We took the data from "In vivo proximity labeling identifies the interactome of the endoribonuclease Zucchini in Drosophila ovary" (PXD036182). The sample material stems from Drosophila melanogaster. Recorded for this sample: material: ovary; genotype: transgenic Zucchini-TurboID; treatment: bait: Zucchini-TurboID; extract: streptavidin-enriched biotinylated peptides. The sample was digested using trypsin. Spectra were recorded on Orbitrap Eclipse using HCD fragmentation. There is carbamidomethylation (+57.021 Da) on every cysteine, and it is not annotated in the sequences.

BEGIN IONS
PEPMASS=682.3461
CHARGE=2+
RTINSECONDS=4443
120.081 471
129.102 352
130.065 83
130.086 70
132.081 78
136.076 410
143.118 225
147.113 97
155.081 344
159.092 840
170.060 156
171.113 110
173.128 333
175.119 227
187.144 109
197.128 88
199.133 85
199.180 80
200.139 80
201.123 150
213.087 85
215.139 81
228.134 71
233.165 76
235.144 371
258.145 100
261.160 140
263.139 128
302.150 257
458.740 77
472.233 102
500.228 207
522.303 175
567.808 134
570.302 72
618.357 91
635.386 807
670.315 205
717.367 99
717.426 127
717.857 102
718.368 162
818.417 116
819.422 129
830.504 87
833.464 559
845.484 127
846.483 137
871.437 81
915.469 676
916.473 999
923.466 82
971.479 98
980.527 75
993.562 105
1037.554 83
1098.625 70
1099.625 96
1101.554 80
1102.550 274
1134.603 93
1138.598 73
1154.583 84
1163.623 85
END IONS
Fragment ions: 175.119 y1; 570.302 y4; 717.367 y5; 818.417 y6; 915.469 y7; 1101.554 y8; 263.139 b2; 235.144 a2; 120.081 imm F; 136.076 imm Y; 159.092 imm W
Peptide: YVWPTFFTFR
Reliability: highly likely, 90%
Runners-up: none
Chemical formula: C71H90N14O14 | Calculated mass: 1362.6761 Da | Mass error: +1.1 ppm | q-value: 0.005 | Protein's organism: Drosophila melanogaster | Peptide ends: one end was not made by the enzyme